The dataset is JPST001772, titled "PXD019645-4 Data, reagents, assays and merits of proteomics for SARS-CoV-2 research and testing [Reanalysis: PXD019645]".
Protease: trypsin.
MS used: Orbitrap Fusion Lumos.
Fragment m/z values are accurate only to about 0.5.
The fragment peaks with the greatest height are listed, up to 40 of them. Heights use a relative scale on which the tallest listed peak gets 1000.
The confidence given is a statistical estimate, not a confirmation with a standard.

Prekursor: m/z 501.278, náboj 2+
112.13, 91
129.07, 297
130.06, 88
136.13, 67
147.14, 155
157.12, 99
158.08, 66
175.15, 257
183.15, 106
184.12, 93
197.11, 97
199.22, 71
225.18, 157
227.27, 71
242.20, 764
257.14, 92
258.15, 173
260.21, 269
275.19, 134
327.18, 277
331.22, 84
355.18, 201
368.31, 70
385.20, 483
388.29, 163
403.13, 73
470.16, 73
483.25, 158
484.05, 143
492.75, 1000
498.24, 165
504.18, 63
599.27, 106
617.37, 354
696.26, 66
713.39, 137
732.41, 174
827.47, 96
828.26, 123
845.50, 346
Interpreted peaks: 175.15 (y1 +R); 403.13 (y3 +NN); 504.18 (y4 +T); 617.37 (y5 +L); 732.41 (y6 +D); 845.50 (y7 +L); 385.20 (b3 +RLD); 498.24 (b4 +L); 599.27 (b5 +T); 713.39 (b6 +N); 827.47 (b7 +N); 157.12 (y1-H2O); 368.31 (b3-NH3); 696.26 (b6-NH3); 129.07 (a1); 242.20 (a2); 492.75 (precursor-H2O++)
Candidates:
1) RLDLTNNR [0.99]
Mods: none; Matched intensity: 61%; Neutral mass: 1000.541 Da; Residues whose order the peaks leave open: none